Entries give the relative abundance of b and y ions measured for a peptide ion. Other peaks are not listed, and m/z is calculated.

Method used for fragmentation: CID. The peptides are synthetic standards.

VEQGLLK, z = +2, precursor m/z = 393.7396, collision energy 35
147.11 : 4 y(1)
229.12 : 48 b(2)
260.20 : 5 y(2)
279.68 : 1 y(5)^2
344.21 : 1 y(6)^2
357.18 : 6 b(3)
373.28 : 2 y(3)
430.30 : 17 y(4)
527.28 : 3 b(5)
558.36 : 100 y(5)
640.37 : 4 b(6)
687.40 : 23 y(6)

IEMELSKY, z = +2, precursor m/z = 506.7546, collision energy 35
182.08 : 30 y(1)
243.13 : 44 b(2)
310.18 : 8 y(2)
374.17 : 5 b(3)
385.69 : 6 y(6)^2
397.21 : 14 y(3)
416.22 : 24 b(7)^2
450.21 : 1 y(7)^2
616.30 : 11 b(5)
639.33 : 15 y(5)
703.33 : 13 b(6)
770.38 : 100 y(6)
831.43 : 55 b(7)
899.42 : 10 y(7)

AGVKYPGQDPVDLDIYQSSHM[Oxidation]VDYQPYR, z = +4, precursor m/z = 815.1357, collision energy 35
282.15 : 1 y(4)^2
308.68 : 2 b(6)^2
337.19 : 1 b(7)^2
356.23 : 3 b(4)
363.68 : 2 y(5)^2
401.22 : 4 b(8)^2
408.85 : 2 y(9)^3
421.20 : 2 y(6)^2
435.24 : 17 y(3)
458.73 : 18 b(9)^2
470.73 : 3 y(7)^2
507.26 : 5 b(10)^2
509.56 : 2 y(12)^3
519.29 : 16 b(5)
544.25 : 5 y(8)^2
556.79 : 19 b(11)^2
563.29 : 11 y(4)
563.92 : 4 y(13)^3
601.61 : 4 y(14)^3
612.78 : 14 y(9)^2
614.30 : 13 b(12)^2
616.35 : 6 b(6)
639.95 : 4 y(15)^3
656.29 : 13 y(10)^2
670.85 : 16 b(13)^2
673.37 : 12 b(7)
677.65 : 14 y(16)^3
699.81 : 14 y(11)^2
715.99 : 9 y(17)^3
724.35 : 14 b(20)^3
726.36 : 20 y(5)
728.36 : 27 b(14)^2
749.01 : 16 y(18)^3
763.84 : 20 y(12)^2
773.36 : 17 b(21)^3
781.36 : 100 y(19)^3
784.90 : 41 b(15)^2
801.43 : 48 b(8)
806.39 : 25 b(22)^3
841.38 : 24 y(6)
844.73 : 21 b(23)^3
845.37 : 73 y(13)^2
862.39 : 8 y(21)^3
866.43 : 13 b(16)^2
881.40 : 10 y(22)^3
899.08 : 11 b(24)^3
901.91 : 35 y(14)^2
913.75 : 22 y(23)^3
916.45 : 61 b(9)
930.46 : 29 b(17)^2
940.45 : 9 y(7)
941.77 : 18 b(25)^3
959.43 : 59 y(15)^2
968.10 : 6 y(24)^3
973.98 : 9 b(18)^2
1010.80 : 10 y(25)^3
1013.51 : 13 b(10)
1015.97 : 32 y(16)^2
1017.49 : 11 b(19)^2
1028.47 : 13 b(27)^3
1043.83 : 9 y(26)^3
1062.83 : 7 y(27)^3
1073.48 : 62 y(17)^2
1086.02 : 11 b(20)^2
1087.49 : 12 y(8)
1112.57 : 8 b(11)
1123.02 : 10 y(18)^2
1159.54 : 4 b(21)^2
1171.54 : 56 y(19)^2
1209.08 : 6 b(22)^2
1227.60 : 2 b(12)
1229.06 : 4 y(20)^2
1266.59 : 11 b(23)^2
1293.08 : 2 y(21)^2
1348.12 : 3 b(24)^2
1412.15 : 4 b(25)^2
1451.65 : 2 y(24)^2
1455.71 : 2 b(14)

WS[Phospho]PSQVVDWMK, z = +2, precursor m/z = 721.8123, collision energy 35
278.15 : 7 y(2)
354.08 : 36 b(2)
389.20 : 2 y(6)^2
451.14 : 11 b(3)
453.23 : 3 y(7)^2
464.23 : 48 y(3)
496.75 : 6 y(8)^2
538.17 : 19 b(4)
545.27 : 31 y(9)^2
579.26 : 61 y(4)
628.77 : 4 y(10)^2
666.23 : 24 b(5)
678.33 : 50 y(5)
765.30 : 3 b(6)
777.40 : 34 y(6)
864.37 : 9 b(7)
905.45 : 14 y(7)
979.39 : 16 b(8)
992.49 : 15 y(8)
1089.54 : 100 y(9)
1165.47 : 4 b(9)
1256.54 : 4 y(10)
1296.51 : 5 b(10)

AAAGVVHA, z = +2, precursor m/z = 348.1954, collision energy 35
143.08 : 34 b(2)
214.12 : 12 b(3)
271.14 : 6 b(4)
277.16 : 14 y(6)^2
303.67 : 4 b(7)^2
312.68 : 4 y(7)^2
326.18 : 10 y(3)
370.21 : 7 b(5)
425.25 : 6 y(4)
482.27 : 27 y(5)
553.31 : 100 y(6)
624.35 : 3 y(7)

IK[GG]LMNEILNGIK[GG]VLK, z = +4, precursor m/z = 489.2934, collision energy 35
147.11 : 3 y(1)
260.20 : 5 y(2)
300.68 : 3 b(4)^2
301.21 : 12 y(4)^2
333.55 : 3 y(8)^3
356.23 : 9 b(2)
357.75 : 13 y(5)^2
359.27 : 10 y(3)
371.24 : 8 y(9)^3
386.26 : 6 y(6)^2
414.26 : 9 y(10)^3
422.22 : 46 b(6)^2
443.28 : 21 y(7)^2
469.31 : 9 b(3)
478.77 : 13 b(7)^2
495.95 : 2 y(12)^3
499.82 : 100 y(8)^2
532.64 : 2 b(12)^3
533.65 : 12 y(13)^3
535.31 : 4 b(8)^2
556.36 : 82 y(9)^2
565.66 : 2 b(13)^3
592.33 : 3 b(9)^2
600.35 : 16 b(4)
601.40 : 32 y(4)
603.35 : 8 b(14)^3
614.36 : 11 y(14)^3
620.88 : 54 y(10)^2
677.38 : 26 b(11)^2
714.40 : 9 b(5)
771.51 : 9 y(6)
798.45 : 2 b(12)^2
799.97 : 1 y(13)^2
843.44 : 23 b(6)
847.98 : 3 b(13)^2
885.55 : 4 y(7)
956.52 : 1 b(7)

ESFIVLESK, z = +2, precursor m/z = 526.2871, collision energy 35
217.08 : 2 b(2)
234.14 : 10 y(2)
344.72 : 1 y(6)^2
363.19 : 27 y(3)
364.15 : 6 b(3)
418.25 : 6 y(7)^2
461.77 : 2 y(8)^2
476.27 : 83 y(4)
477.23 : 20 b(4)
575.34 : 100 y(5)
576.30 : 24 b(5)
688.42 : 14 y(6)
689.39 : 6 b(6)
818.43 : 2 b(7)
835.49 : 8 y(7)
905.46 : 2 b(8)
922.52 : 1 y(8)

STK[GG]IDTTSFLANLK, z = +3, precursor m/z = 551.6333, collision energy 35
189.09 : 6 b(2)
260.20 : 5 y(2)
279.68 : 4 y(5)^2
330.17 : 2 b(5)^2
353.22 : 24 y(6)^2
374.24 : 28 y(3)
380.70 : 5 b(6)^2
396.73 : 19 y(7)^2
431.22 : 24 b(3)
445.28 : 100 y(4)
447.26 : 17 y(8)^2
474.74 : 30 b(8)^2
497.78 : 7 y(9)^2
544.31 : 8 b(4)
558.36 : 65 y(5)
604.81 : 31 b(10)^2
611.84 : 5 y(11)^2
640.33 : 23 b(11)^2
659.34 : 10 b(5)
697.35 : 7 b(12)^2
705.43 : 72 y(6)
732.91 : 36 y(12)^2
753.89 : 10 b(13)^2
760.38 : 14 b(6)
783.43 : 2 y(13)^2
792.46 : 49 y(7)
861.43 : 15 b(7)
893.51 : 5 y(8)
948.46 : 10 b(8)
1095.53 : 7 b(9)

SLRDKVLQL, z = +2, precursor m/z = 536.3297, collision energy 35
201.12 : 5 b(2)
260.16 : 25 y(2)
350.21 : 3 b(6)^2
357.22 : 13 b(3)
358.22 : 3 y(6)^2
373.24 : 22 y(3)
406.75 : 12 b(7)^2
436.27 : 9 y(7)^2
470.78 : 88 b(8)^2
472.25 : 35 b(4)
492.81 : 9 y(8)^2
600.35 : 25 b(5)
699.41 : 48 b(6)
715.43 : 8 y(6)
812.50 : 100 b(7)
871.54 : 3 y(7)
940.56 : 8 b(8)